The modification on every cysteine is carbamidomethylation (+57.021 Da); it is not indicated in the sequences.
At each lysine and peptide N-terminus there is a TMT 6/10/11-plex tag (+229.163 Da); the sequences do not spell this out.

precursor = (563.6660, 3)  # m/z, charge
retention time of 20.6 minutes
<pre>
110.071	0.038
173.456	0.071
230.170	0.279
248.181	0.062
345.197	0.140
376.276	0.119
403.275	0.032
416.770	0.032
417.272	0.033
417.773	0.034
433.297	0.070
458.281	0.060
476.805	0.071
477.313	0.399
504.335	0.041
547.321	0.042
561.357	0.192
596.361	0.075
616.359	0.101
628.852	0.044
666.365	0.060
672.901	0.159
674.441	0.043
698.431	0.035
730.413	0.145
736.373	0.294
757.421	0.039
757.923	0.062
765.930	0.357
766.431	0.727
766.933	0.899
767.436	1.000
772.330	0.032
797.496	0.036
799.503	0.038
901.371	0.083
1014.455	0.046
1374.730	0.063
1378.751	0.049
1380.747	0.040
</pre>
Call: DIYDKYGK, probability 0.99
Mods: only the fixed ones | Chemical formula: C70[13C]12H128N13[15N]3O21 | Theoretical neutral mass: 1687.9754 Da | Mass error: +0.5 ppm | Explained intensity: 29% | Order not fixed by the main ion series: Y3-D4
Fragment assignments:
<pre>
110.071	0.038 = unassigned
173.456	0.071 = unassigned
230.170	0.279 = tag ion
248.181	0.062 = unassigned
345.197	0.140 = b(1)
376.276	0.119 = y(1)
403.275	0.032 = unassigned
416.770	0.032 = unassigned
417.272	0.033 = unassigned
417.773	0.034 = unassigned
433.297	0.070 = y(2)
458.281	0.060 = b(2)
476.805	0.071 = unassigned
477.313	0.399 = y(4)^2
504.335	0.041 = unassigned
547.321	0.042 = b(5)^2
561.357	0.192 = unassigned
596.361	0.075 = y(3)
616.359	0.101 = y(6)^2
628.852	0.044 = b(6)^2
666.365	0.060 = unassigned
672.901	0.159 = y(7)^2
674.441	0.043 = unassigned
698.431	0.035 = unassigned
730.413	0.145 = unassigned
736.373	0.294 = b(4)
757.421	0.039 = unassigned
757.923	0.062 = unassigned
765.930	0.357 = unassigned
766.431	0.727 = unassigned
766.933	0.899 = unassigned
767.436	1.000 = unassigned
772.330	0.032 = unassigned
797.496	0.036 = unassigned
799.503	0.038 = unassigned
901.371	0.083 = unassigned
1014.455	0.046 = unassigned
1374.730	0.063 = unassigned
1378.751	0.049 = unassigned
1380.747	0.040 = unassigned
</pre>

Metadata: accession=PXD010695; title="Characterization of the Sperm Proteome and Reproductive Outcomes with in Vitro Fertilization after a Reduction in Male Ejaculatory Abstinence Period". The sample was prepared from Homo sapiens. Sperm proteins digested with trypsin; label-free LC-MS/MS proteomics and analysis of lysine modifications (trimethyl, butyryl, propionyl, malonyl). The digesting enzyme was trypsin. These are HCD spectra acquired on Orbitrap Fusion.